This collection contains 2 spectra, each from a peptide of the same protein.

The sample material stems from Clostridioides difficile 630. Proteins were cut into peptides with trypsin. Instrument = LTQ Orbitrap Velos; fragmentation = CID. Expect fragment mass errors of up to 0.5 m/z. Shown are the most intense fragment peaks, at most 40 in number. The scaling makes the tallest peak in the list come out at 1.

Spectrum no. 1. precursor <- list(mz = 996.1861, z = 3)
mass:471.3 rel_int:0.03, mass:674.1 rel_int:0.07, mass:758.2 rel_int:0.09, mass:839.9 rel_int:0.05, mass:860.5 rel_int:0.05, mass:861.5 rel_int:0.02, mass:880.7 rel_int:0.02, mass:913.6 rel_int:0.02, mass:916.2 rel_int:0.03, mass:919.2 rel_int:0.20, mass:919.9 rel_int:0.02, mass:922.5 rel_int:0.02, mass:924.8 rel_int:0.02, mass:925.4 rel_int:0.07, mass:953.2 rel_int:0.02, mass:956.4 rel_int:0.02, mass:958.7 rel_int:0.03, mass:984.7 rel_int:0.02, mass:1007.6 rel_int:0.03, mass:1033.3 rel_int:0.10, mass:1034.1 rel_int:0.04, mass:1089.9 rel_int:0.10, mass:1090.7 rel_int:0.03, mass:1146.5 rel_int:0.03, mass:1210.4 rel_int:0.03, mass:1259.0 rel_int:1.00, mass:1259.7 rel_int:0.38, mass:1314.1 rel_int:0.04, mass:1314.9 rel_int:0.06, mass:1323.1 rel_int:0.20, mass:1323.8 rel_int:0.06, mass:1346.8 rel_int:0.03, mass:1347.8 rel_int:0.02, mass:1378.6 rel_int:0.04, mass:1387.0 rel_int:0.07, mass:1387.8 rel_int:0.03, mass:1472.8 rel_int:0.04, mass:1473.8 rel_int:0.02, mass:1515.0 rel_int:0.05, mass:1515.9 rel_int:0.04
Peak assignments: y(7) 860.5 | y(8) +F 1007.6 | y(11) +PEL 1346.8 | y(11)^2 674.1 | y(13) +PA 1515.0 | y(13)^2 758.2 | y(17)^2 916.2 | y(19)^2 +SF 1033.3 | y(20)^2 +I 1089.9 | y(22)^2 +QI 1210.4 | y(23)^2 +P 1259.0 | y(24)^2 +Q 1323.1 | y(25)^2 +Q 1387.0 | y(26)^3 +T 958.7 | b(4) 471.3 | b(8) 922.5 | b(14) 1472.8 | y(25)-18^3 or y(25)-17^3 919.2 | y(7) 13C 861.5 | y(11) 13C 1347.8 | b(14) 13C 1473.8 | y(13) 13C 1515.9
Leading candidate: LTQQPQIISFAGGMPAPELFPVEEMKK
Confidence in the match: confident, 99%

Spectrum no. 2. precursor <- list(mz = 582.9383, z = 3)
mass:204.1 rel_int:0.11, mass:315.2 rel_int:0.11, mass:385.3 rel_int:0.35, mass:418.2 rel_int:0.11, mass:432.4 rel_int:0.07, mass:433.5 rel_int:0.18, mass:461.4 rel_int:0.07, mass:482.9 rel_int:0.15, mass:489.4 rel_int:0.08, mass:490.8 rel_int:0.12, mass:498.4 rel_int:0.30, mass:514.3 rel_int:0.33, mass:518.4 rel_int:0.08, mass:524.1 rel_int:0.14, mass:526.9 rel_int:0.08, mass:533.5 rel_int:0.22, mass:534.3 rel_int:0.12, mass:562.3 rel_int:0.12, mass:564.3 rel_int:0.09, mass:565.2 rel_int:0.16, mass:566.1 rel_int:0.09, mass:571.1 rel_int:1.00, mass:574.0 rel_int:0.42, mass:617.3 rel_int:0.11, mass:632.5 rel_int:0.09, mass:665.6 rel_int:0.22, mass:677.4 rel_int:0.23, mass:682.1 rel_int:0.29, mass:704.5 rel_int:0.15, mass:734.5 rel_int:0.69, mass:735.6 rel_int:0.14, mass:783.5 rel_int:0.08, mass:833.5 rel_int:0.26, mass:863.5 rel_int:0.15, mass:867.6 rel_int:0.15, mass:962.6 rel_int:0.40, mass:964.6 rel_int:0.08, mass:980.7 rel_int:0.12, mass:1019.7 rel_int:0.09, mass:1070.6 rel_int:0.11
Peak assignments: y(3) +PLR 385.3 | y(4) +E 514.3 | y(5) +Y 677.4 | y(6) +G 734.5 | y(7) +E 863.5 | y(7)^2 432.4 | y(8) +T 964.6 | y(8)^2 482.9 | y(9)^2 +T 533.5 | y(11)^2 +YT 665.6 | b(4) 418.2 | b(7) +YTT 783.5 | b(10) +TEG 1070.6 | b(11)^2 +Y 617.3 | b(12)^2 +E 682.1 | b(5)-17 564.3 | b(9)-18^2 498.4 | b(10)-18^2 526.9 | y(6) 13C 735.6
Leading candidate: SAMQYTTTEGYEPLR
Confidence in the match: confident, 99%

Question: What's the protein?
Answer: Aminotransferase (CD630_36640, Q181R8).

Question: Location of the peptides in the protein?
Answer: LTQQPQIISFAGGMPAPELFPVEEMKK (23-49), SAMQYTTTEGYEPLR (61-75).

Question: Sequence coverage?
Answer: The protein has 398 residues and they cover 42 of them (11%).